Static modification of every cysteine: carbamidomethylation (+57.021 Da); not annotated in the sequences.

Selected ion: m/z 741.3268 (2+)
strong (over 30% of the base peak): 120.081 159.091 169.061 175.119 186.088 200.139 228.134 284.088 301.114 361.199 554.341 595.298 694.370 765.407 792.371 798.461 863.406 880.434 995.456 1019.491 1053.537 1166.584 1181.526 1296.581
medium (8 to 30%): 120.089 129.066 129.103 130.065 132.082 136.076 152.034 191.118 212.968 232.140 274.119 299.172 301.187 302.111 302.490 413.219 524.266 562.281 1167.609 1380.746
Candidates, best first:
1. GQDWDDAVAYWR, 99%
Formula: C67H88N18O21
Error: +1.3 ppm
Bonds covered: 10 of 11
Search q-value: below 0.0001
From protein: 3-isopropylmalate dehydratase large subunit (leuC, A0A4Y3QT08)
Location: 266-277
Peak identities:
995.456	y8
186.088	b2
1296.581	y10
595.298	y4
765.407	y6
159.091	imm(W)
880.434	y7
175.119	y1
863.406	y7-NH3
301.114	b3
1181.526	y9
169.061	b2-NH3
361.199	y2
284.088	b3-NH3
694.370	y5
136.076	imm(Y)
524.266	y3

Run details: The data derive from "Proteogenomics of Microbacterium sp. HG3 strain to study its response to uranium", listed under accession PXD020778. Sample source (organism): Microbacterium sp. Sample details: strain: HG3. Proteolytic enzyme: trypsin. Acquisition instrument: Q Exactive HF.